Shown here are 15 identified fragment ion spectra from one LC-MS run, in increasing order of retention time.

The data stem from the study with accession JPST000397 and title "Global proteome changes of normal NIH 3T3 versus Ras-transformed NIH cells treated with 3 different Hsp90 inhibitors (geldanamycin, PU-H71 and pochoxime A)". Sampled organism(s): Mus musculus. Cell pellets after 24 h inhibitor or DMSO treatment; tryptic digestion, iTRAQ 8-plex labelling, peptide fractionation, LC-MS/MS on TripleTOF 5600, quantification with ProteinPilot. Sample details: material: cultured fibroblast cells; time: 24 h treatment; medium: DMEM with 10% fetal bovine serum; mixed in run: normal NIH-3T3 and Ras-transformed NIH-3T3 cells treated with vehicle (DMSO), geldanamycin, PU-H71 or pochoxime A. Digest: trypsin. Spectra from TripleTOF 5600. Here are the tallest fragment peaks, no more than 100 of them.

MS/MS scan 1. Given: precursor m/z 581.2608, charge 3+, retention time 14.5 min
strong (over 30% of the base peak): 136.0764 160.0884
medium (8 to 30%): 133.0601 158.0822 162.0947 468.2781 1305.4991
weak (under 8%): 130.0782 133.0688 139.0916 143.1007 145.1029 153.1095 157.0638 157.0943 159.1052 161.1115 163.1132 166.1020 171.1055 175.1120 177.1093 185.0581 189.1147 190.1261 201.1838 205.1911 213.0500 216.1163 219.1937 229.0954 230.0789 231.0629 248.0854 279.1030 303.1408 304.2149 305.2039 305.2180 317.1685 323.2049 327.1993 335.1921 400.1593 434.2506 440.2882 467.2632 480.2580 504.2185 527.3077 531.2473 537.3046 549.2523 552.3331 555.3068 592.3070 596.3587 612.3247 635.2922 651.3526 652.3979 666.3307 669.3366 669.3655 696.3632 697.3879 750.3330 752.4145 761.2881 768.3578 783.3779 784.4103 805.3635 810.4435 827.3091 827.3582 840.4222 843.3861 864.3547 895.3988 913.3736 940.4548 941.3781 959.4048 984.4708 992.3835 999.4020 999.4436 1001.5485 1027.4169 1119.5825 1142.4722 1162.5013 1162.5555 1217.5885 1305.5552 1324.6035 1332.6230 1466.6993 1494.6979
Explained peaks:
133.0601,y1
136.0764,imm. Y
229.0954,GGN internal
230.0789,y2-H2O
231.0629,y2-NH3
248.0854,y2
440.2882,a1
468.2781,b1
527.3077,a2
537.3046,b2-H2O
555.3068,b2
612.3247,b3
651.3526,b4-H2O
666.3307,b9++
805.3635,b11++
941.3781,y7-H2O
1217.5885,b8
1466.6993,a10
1494.6979,b10
Best hit: [+304.2054]-YSGGNYRDNYDN
Estimated probability: 0.99
Monoisotopic mass: 1740.7646 Da | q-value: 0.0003 | Organism: Mus musculus | Order not fixed by the main ion series: G4-D8

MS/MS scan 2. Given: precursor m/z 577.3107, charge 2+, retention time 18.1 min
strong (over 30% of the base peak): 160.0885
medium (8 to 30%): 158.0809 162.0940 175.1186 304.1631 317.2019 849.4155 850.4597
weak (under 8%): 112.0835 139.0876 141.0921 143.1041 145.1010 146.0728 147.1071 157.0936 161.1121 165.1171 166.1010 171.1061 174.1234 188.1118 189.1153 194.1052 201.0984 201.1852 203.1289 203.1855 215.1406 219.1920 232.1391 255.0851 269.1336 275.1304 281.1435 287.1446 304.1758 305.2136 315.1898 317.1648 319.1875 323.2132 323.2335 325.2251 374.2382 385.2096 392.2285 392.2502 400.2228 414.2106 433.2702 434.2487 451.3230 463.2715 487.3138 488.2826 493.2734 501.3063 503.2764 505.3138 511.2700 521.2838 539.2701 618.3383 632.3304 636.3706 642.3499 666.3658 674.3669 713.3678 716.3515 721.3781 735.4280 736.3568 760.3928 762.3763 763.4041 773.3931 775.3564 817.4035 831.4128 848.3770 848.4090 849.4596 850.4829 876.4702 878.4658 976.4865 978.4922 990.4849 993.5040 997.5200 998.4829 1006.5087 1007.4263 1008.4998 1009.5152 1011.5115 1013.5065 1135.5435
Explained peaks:
175.1186,y1
304.1631,y2
305.2136,tag ion
392.2502,b1
487.3138,b2-H2O
636.3706,b3
735.4280,b4
762.3763,y6
850.4597,b5
Best hit: [+304.2054]-SLMVDER
Estimated probability: 0.85
Monoisotopic mass: 1152.6116 Da | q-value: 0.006 | Organism: Mus musculus | Order not fixed by the main ion series: L2-M3

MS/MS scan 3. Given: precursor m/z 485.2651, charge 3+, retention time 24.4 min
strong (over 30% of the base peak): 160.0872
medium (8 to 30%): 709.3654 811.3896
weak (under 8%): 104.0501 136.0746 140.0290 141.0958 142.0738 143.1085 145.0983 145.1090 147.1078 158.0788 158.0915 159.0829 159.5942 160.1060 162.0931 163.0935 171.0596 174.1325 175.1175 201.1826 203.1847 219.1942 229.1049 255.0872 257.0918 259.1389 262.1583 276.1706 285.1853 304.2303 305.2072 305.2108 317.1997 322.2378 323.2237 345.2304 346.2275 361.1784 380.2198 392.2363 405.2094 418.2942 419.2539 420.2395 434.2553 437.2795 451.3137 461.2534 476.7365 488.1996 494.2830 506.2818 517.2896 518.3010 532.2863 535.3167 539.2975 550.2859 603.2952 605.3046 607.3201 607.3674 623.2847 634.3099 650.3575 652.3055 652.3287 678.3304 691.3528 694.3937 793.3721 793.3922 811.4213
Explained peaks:
158.0915,y1-NH3
175.1175,y1
259.1389,y2-NH3
276.1706,y2
434.2553,b1
494.2830,y4
517.2896,b2-H2O
535.3167,b2
607.3674,y5
694.3937,y6
Best hit: [+304.2054]-ETPQSLAFTR
Estimated probability: 0.90
Monoisotopic mass: 1452.7879 Da | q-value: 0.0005 | Organism: Mus musculus | Order not fixed by the main ion series: P3-Q4, A7-F8

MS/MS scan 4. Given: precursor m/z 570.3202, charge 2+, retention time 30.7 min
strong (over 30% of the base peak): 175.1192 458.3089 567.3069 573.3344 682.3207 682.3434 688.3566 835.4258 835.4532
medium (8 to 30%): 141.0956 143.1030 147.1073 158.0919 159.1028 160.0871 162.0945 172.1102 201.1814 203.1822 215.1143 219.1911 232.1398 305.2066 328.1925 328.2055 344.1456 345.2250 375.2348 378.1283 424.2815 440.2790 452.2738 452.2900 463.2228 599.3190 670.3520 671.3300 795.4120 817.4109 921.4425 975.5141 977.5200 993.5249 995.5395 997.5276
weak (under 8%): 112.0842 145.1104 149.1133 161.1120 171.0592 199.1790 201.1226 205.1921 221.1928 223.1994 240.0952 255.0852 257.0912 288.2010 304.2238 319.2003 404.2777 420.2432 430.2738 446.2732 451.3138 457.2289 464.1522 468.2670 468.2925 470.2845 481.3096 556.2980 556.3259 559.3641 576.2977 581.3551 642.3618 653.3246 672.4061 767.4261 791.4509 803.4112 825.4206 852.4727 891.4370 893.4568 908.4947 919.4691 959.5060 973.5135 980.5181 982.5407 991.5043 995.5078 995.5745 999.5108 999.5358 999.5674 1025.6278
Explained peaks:
158.0919,y1-NH3
175.1192,y1
215.1143,y2-NH3
232.1398,y2
328.1925,y3-NH3
345.2250,y3
446.2732,y4
559.3641,y5
767.4261,a4
795.4120,b4
908.4947,b5
Best hit: [+304.2054]-M[+15.9949]ELTLGR
Estimated probability: 0.90
Monoisotopic mass: 1138.6323 Da | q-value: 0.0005 | Organism: Mus musculus | Order not fixed by the main ion series: M1-E2

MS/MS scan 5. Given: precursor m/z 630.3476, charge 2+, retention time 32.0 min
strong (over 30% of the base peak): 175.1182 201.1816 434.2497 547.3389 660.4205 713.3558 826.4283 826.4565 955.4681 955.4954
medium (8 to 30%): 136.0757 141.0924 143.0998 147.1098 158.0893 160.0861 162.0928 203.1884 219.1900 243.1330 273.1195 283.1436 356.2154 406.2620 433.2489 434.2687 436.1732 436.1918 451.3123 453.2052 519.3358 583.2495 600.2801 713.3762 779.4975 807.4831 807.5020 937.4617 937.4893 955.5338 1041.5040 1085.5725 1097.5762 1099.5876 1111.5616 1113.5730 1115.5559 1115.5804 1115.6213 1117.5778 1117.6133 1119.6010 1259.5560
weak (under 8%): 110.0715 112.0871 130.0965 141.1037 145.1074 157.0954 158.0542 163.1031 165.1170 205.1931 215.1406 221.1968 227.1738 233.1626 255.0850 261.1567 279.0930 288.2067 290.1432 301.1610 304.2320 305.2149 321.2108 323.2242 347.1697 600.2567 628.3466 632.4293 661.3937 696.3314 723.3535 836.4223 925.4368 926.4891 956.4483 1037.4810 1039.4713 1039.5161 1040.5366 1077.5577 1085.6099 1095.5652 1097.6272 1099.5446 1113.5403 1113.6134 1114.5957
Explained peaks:
112.0871,imm. R-NH3
136.0757,imm. Y
158.0893,y1-NH3
175.1182,y1
273.1195,y2-NH3
290.1432,y2
406.2620,a1
434.2497,b1
436.1732,y3-NH3
453.2052,y3
519.3358,a2
547.3389,b2
583.2495,y4-NH3
600.2801,y4
632.4293,a3
660.4205,b3
696.3314,y5-NH3
713.3558,y5
807.4831,b4
826.4565,y6
1085.5725,b6
Best hit: [+304.2054]-EILFYDR
Estimated probability: 0.99
Monoisotopic mass: 1258.6864 Da | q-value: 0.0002 | Organism: Mus musculus | Order not fixed by the main ion series: none

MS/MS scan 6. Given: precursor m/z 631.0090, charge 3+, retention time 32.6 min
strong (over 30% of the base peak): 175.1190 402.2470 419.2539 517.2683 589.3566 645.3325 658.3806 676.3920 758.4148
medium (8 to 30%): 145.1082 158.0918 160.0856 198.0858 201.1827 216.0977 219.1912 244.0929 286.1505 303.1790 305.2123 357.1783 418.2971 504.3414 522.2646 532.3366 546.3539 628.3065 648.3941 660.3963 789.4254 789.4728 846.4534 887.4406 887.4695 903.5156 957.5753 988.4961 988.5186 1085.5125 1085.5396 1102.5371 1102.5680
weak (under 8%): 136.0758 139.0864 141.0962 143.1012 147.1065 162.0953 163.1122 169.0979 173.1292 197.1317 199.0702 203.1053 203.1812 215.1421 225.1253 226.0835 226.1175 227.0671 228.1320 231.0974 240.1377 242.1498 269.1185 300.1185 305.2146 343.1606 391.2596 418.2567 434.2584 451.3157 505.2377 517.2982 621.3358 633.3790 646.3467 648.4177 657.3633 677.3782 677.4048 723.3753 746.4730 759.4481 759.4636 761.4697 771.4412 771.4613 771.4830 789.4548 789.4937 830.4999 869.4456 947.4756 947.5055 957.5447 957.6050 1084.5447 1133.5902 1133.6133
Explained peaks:
158.0918,y1-NH3
175.1190,y1
198.0858,NT-H2O internal
216.0977,NT internal
228.1320,IN internal
231.0974,TE internal
242.1498,LQ internal
244.0929,QD internal
286.1505,y2-NH3
303.1790,y2
305.2123,tag ion
343.1606,QDV internal
357.1783,LQD internal
391.2596,a1
402.2470,y3
419.2539,b1
504.3414,a2
517.2683,y4
532.3366,b2
589.3566,b3
628.3065,y5-NH3
645.3325,y5
648.3941,a4
658.3806,b4-H2O
676.3920,b4
758.4148,y6
771.4613,b5-H2O
789.4728,b5
869.4456,y7-H2O
887.4695,y7
903.5156,b6
988.4961,y8
1084.5447,y9-H2O
1085.5125,y9-NH3
1102.5371,y9
1133.6133,b8
Best hit: [+304.2054]-NLGSINTELQDVQR
Estimated probability: 0.99
Monoisotopic mass: 1890.0114 Da | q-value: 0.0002 | Organism: Mus musculus | Order not fixed by the main ion series: none
Probable co-eluting peptide: [+304.2054]-LQNVAITGPAVPYSR, 3+, precursor 630.69. Ions: y4 522.2646, b2 546.3539, y5 621.3358, b3 660.3963, b4 759.4636, y7 789.4254, b5 830.4999

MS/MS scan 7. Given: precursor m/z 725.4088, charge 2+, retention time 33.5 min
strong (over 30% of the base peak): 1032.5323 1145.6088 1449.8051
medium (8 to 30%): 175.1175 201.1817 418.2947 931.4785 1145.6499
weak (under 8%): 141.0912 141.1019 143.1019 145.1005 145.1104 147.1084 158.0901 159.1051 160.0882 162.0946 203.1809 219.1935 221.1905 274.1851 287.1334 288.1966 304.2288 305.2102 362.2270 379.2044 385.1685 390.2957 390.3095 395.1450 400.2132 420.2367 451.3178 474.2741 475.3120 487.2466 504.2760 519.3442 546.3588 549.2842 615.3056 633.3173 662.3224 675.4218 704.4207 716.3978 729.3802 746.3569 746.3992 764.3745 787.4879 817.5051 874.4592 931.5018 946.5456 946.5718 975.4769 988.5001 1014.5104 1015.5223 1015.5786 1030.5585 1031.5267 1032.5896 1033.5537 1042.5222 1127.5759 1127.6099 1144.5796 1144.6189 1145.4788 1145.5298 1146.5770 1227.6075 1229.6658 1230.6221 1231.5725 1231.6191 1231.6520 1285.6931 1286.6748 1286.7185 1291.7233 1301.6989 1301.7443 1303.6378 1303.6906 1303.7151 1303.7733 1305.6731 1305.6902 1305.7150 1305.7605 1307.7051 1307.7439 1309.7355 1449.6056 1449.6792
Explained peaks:
158.0901,y1-NH3
175.1175,y1
287.1334,y2-NH3
305.2102,tag ion
390.2957,a1
400.2132,y3-NH3
418.2947,b1
487.2466,y4-NH3
504.2760,y4
519.3442,b2
615.3056,y5-H2O
633.3173,y5
704.4207,b4
729.3802,y6-NH3
746.3992,y6
817.5051,b5
874.4592,y7
931.4785,y8
946.5456,b6
1014.5104,y9-H2O
1032.5323,y9
1449.8051,precursor
Best hit: [+304.2054]-ITGQLESLER
Estimated probability: 0.99
Monoisotopic mass: 1448.8142 Da | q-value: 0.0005 | Organism: Mus musculus | Order not fixed by the main ion series: S7-E9

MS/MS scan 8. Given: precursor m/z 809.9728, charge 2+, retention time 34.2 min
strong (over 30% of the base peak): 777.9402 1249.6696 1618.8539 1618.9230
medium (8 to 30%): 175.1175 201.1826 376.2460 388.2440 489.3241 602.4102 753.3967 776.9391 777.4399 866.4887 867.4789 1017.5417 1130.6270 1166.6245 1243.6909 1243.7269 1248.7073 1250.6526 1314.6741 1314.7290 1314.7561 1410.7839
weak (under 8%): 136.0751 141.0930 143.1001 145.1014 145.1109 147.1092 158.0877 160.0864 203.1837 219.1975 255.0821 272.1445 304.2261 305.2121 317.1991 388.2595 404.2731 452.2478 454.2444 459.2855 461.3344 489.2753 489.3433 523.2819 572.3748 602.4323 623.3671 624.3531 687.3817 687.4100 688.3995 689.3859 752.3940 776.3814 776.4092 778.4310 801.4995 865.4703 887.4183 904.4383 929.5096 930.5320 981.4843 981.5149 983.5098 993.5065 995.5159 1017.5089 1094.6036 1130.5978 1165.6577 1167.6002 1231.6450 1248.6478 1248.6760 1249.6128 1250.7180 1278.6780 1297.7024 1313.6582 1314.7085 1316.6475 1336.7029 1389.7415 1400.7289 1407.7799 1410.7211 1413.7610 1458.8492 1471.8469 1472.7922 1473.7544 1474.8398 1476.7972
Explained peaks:
175.1175,y1
305.2121,tag ion
376.2460,b1
461.3344,a2
489.2753,y4
489.3241,b2
602.4102,b3
776.3814,y7
887.4183,y8-NH3
904.4383,y8
1017.5417,y9
1130.6270,y10
1243.6909,y11
1618.9230,precursor
Best hit: [+304.2054]-ALLLQGTESLNR
Estimated probability: 0.90
Monoisotopic mass: 1617.9357 Da | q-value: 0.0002 | Organism: Mus musculus | Order not fixed by the main ion series: G6-E8, S9-N11

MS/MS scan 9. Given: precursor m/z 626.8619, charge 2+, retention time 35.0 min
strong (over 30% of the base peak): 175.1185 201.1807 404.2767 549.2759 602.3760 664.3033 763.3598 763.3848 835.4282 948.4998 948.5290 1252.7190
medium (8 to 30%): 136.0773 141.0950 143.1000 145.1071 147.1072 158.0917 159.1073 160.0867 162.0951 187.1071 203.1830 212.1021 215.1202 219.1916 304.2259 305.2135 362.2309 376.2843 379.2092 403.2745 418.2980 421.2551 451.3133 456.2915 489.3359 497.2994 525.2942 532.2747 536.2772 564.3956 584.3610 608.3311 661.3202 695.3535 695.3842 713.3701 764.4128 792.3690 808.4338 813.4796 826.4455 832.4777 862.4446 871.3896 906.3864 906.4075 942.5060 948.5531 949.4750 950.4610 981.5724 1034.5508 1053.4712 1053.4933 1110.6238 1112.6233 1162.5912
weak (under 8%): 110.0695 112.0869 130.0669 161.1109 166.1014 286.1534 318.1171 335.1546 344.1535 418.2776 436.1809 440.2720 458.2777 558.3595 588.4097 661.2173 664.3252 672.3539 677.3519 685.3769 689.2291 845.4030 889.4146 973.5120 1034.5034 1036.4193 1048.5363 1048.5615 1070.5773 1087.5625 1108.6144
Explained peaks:
112.0869,imm. R-NH3
158.0917,y1-NH3
175.1185,y1
305.2135,tag ion
418.2980,b1
421.2551,y3
489.3359,b2
536.2772,y4
588.4097,b3
832.4777,b5
835.4282,y7
1252.7190,precursor
Best hit: [+304.2054]-LAVEDFVR
Estimated probability: 0.90
Monoisotopic mass: 1251.7130 Da | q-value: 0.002 | Organism: Mus musculus | Order not fixed by the main ion series: F6-V7

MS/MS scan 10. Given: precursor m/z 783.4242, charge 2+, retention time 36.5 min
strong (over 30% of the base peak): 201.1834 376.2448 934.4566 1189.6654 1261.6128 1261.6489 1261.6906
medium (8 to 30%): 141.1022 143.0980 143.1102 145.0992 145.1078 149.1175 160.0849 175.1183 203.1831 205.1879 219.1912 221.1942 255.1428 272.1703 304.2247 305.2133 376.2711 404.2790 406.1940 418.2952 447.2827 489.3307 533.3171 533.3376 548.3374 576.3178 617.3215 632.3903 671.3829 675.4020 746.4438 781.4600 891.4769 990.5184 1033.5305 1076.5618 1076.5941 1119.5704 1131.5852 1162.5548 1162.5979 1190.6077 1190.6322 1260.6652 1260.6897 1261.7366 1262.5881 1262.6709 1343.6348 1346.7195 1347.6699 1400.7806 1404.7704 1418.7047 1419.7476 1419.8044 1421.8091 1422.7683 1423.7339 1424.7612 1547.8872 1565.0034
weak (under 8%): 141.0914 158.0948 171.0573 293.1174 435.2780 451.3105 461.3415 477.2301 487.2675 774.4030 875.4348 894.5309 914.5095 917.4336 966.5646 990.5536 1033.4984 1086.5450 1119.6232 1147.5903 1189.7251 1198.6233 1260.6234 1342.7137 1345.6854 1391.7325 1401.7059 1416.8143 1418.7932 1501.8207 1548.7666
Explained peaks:
158.0948,y1-NH3
175.1183,y1
305.2133,tag ion
376.2448,b1
435.2780,y3
447.2827,b2
487.2675,y9-NH3++
548.3374,a3
576.3178,b3
675.4020,b4
746.4438,b5
891.4769,y8
990.5536,y9
1119.5704,y10
1131.5852,b9
1190.6077,y11
1260.6652,b10-H2O
1261.6489,b10-NH3
1391.7325,b11
Best hit: [+304.2054]-AAEVANAAEFIR
Estimated probability: 0.99
Monoisotopic mass: 1564.8516 Da | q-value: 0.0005 | Organism: Mus musculus | Order not fixed by the main ion series: N6-E9, F10-I11

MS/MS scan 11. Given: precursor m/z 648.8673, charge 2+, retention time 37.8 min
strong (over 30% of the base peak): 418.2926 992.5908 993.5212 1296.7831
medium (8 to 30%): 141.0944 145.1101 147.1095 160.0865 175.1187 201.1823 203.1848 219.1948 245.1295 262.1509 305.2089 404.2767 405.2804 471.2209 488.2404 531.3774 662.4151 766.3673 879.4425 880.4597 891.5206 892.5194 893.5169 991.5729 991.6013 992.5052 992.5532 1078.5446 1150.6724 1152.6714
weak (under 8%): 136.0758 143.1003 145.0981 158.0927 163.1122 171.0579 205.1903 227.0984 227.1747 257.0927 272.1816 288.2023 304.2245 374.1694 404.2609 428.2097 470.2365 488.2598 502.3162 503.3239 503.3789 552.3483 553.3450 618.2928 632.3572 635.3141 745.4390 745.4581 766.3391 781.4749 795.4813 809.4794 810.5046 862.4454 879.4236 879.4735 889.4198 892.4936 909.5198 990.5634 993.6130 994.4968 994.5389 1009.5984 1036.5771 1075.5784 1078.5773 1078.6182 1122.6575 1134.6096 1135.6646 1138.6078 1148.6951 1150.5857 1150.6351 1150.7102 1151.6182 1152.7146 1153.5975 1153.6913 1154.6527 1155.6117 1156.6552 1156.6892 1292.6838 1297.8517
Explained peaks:
158.0927,y1-NH3
175.1187,y1
262.1509,y2
305.2089,tag ion
374.1694,y3-NH3
418.2926,b1
470.2365,y4-H2O
471.2209,y4-NH3
488.2404,y4
503.3789,a2
531.3774,b2
618.2928,y5-NH3
635.3141,y5
662.4151,b3
766.3673,y6
809.4794,b4
879.4425,y7
Best hit: [+304.2054]-LLMFPESR
Estimated probability: 0.99
Monoisotopic mass: 1295.7214 Da | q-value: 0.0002 | Organism: Mus musculus | Order not fixed by the main ion series: P5-E6

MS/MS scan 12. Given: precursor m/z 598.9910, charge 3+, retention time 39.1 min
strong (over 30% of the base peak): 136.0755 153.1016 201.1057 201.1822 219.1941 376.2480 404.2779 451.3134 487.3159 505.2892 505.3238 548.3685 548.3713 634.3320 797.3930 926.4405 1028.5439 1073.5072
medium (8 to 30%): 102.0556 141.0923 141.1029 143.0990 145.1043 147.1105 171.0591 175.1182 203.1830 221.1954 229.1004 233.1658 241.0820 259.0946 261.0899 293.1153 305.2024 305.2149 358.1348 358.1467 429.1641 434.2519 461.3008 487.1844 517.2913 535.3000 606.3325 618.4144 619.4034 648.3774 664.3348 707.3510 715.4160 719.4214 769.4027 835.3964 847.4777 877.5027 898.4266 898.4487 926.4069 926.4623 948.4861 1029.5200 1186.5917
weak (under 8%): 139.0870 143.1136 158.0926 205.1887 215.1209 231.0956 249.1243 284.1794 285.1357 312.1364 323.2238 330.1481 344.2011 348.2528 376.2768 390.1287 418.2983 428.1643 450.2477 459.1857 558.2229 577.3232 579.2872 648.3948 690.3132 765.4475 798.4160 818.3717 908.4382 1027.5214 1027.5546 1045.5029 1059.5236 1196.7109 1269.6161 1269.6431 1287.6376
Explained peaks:
102.0556,imm. E
158.0926,y1-NH3
175.1182,y1
434.2519,b1
450.2477,y3
517.2913,b2-H2O
535.3000,b2
579.2872,y4
690.3132,y5-NH3
707.3510,y5
719.4214,b4
818.3717,y6-NH3
835.3964,y6
847.4777,b5
948.4861,y7
1059.5236,y8-NH3
Best hit: [+304.2054]-ETLAQLQQEFQR
Estimated probability: 0.90
Monoisotopic mass: 1793.9579 Da | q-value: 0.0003 | Organism: Mus musculus | Order not fixed by the main ion series: L3-A4, F10-Q11
Probable co-eluting peptide: [+304.2054]-AEEYEFLTPMEEAPK[+304.2054], 4+, precursor 598.81. Ions: y1 451.3134, b2 505.2892, y2 548.3685, y3 619.4034, b3 634.3320, b4 797.3930, b5 926.4405, b6 1073.5072, b7 1186.5917, b8 1287.6376

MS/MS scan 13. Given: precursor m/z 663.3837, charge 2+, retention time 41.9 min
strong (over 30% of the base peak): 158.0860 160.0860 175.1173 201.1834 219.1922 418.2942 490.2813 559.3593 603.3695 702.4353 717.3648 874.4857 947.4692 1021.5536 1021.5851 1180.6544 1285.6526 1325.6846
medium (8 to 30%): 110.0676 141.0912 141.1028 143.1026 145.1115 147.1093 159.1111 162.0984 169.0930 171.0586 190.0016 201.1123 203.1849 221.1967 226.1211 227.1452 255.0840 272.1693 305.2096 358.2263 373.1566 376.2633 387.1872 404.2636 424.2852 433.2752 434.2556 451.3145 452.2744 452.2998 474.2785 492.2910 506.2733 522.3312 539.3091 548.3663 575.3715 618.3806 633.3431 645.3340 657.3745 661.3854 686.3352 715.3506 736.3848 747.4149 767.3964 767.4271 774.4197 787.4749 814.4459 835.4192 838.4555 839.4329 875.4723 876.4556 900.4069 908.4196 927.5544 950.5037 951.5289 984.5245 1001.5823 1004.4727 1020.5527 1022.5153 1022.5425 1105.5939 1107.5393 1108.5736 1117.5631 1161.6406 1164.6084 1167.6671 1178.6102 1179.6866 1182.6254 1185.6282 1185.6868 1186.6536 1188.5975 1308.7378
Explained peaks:
175.1173,y1
305.2096,tag ion
424.2852,a1
452.2744,b1
539.3091,b2
559.3593,y5
767.4271,b4
787.4749,y7
838.4555,b5
874.4857,y8
951.5289,b6
1020.5527,b7-H2O
Best hit: [+304.2054]-FSLDALSLR
Estimated probability: 0.90
Monoisotopic mass: 1324.7658 Da | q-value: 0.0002 | Organism: Mus musculus | Order not fixed by the main ion series: L3-D4, S7-L8
Probable co-eluting peptide: [+304.2054]-QGIVPAGLTENELWR, 3+, precursor 663.03. Ions: y3 474.2785, b3 603.3695, b4 702.4353, y5 717.3648, b7 927.5544, y10 1188.5975, y11 1285.6526

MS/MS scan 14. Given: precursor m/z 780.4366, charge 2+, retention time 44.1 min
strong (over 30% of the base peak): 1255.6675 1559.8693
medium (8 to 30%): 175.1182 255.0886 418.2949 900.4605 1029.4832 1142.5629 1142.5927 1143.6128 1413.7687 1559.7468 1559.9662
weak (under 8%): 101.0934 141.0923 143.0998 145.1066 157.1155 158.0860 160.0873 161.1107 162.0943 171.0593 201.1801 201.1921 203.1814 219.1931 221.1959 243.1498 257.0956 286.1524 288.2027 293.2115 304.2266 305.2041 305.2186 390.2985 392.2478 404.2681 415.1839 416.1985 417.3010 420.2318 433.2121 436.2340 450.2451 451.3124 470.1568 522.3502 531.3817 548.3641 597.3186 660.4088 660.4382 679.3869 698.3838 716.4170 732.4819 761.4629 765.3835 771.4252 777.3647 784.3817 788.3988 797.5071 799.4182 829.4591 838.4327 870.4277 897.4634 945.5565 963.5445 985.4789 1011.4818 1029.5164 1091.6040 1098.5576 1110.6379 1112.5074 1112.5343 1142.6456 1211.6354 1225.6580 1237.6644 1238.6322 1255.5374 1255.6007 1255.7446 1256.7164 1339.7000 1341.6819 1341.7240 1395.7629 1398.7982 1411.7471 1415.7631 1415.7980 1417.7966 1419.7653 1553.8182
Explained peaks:
175.1182,y1
286.1524,y2-NH3
390.2985,a1
418.2949,b1
433.2121,y3-NH3
450.2451,y3
531.3817,b2
597.3186,y4
761.4629,b4
771.4252,precursor-H2O++
799.4182,y6
900.4605,y7
945.5565,b6-H2O
1011.4818,y8-H2O
1029.5164,y8
1110.6379,b7
1142.5927,y9
1559.8693,precursor
Best hit: [+304.2054]-ILETTTFFQR
Estimated probability: 0.99
Monoisotopic mass: 1558.8662 Da | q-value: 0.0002 | Organism: Mus musculus | Order not fixed by the main ion series: F8-Q9

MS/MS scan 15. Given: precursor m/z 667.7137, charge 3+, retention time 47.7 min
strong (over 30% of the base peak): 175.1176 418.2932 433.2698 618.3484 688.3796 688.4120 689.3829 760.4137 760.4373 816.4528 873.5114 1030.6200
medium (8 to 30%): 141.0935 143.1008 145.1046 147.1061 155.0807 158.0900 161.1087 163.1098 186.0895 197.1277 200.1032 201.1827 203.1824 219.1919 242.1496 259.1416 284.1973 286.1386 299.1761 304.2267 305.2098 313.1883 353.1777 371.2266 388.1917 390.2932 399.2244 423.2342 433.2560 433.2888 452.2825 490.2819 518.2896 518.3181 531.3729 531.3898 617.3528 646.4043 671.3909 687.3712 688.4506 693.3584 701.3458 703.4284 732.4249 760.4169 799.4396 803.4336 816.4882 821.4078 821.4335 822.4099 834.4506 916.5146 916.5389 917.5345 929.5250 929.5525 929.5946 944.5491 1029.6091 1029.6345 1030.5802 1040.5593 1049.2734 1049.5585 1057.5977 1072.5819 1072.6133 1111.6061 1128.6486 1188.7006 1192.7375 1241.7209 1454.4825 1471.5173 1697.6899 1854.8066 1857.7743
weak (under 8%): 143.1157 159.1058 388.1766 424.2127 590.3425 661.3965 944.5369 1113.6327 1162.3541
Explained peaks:
158.0900,y1-NH3
175.1176,y1
284.1973,AVL internal
305.2098,tag ion
313.1883,LAQ internal
388.1766,y3-NH3
433.2698,b1
518.2896,y4
617.3528,y5
618.3484,b3
661.3965,a4
671.3909,b4-H2O
688.4120,y6
689.3829,b4
732.4249,a5
760.4169,b5
799.4396,y7-NH3
816.4528,y7
873.5114,b6
929.5525,y8
944.5491,b7
1040.5593,y9-NH3
1057.5977,y9
1072.6133,b8
1111.6061,y10-NH3
1128.6486,y10
1241.7209,y11
Best hit: [+304.2054]-QGQAALAQLQAVLTER
Estimated probability: 0.99
Monoisotopic mass: 2000.1321 Da | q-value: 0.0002 | Organism: Mus musculus | Order not fixed by the main ion series: G2-Q3, L13-E15